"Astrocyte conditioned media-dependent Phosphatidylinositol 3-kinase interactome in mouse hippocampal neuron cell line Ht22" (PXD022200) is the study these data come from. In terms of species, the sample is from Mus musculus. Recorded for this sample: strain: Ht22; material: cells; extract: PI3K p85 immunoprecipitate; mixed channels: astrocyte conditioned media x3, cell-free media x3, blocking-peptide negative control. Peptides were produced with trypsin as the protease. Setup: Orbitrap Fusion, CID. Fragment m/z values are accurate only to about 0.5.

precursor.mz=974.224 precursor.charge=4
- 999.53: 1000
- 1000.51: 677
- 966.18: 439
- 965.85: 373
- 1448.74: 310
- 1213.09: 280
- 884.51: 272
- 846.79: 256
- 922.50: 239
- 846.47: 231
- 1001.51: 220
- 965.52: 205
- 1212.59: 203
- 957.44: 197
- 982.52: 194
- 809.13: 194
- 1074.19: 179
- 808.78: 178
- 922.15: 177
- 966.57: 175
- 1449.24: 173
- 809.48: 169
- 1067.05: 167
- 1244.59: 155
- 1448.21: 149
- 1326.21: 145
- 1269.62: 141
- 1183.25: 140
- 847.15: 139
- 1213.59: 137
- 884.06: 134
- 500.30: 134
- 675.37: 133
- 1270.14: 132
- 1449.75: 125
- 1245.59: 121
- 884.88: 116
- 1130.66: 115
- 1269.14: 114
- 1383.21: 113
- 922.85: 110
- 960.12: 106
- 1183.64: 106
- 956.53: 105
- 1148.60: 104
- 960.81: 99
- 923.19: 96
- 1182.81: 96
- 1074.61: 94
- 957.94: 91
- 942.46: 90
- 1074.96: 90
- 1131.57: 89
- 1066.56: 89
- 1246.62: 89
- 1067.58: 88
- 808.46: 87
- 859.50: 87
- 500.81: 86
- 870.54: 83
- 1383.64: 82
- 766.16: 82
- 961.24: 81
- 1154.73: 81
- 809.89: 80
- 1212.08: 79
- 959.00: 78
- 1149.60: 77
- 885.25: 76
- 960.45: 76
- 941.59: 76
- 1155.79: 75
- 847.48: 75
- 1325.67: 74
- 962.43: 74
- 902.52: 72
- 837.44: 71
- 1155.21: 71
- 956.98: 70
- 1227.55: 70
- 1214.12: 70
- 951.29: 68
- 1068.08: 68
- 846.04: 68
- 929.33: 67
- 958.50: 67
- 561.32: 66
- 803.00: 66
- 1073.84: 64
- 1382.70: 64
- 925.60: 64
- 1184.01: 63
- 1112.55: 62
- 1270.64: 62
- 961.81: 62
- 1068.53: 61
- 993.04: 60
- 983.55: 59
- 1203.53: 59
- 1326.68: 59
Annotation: 561.32 (y4+), 675.37 (y5+ +N), 902.52 (y7+ +NL), 999.53 (y8+ +P), 1130.66 (y9+ +M), 1244.59 (y10+ +N), 957.44 (b11++), 993.04 (b12++ +A), 1066.56 (b13++ +F), 1212.59 (b15++ +YE), 1269.14 (b16++ +I), 1325.67 (b17++ +L), 1382.70 (b18++ +N), 1227.55 (y10-NH3+), 1448.21 (b19++ or y21-H2O++), 1000.51 (y8+ isotope), 1131.57 (y9+ isotope), 1245.59 (y10+ isotope)
Peptide call: [iTRAQ8plex]-ADNN[Deamidated]FNK[iTRAQ8plex]EQQN[Deamidated]AFYEILNMPNLNEEQR
Reliability: 10%
Could also be: [iTRAQ8plex]-ADN[Deamidated]NFNK[iTRAQ8plex]EQQN[Deamidated]AFYEILNMPNLNEEQR (prob. 10%); [iTRAQ8plex]-ADNNFN[Deamidated]K[iTRAQ8plex]EQQN[Deamidated]AFYEILNMPNLNEEQR (prob. 10%); [iTRAQ8plex]-ADNNFNK[iTRAQ8plex]EQ[Deamidated]QN[Deamidated]AFYEILNMPNLNEEQR (prob. 5%); something unlisted (prob. 65%)
Measured neutral mass: 3892.867 Da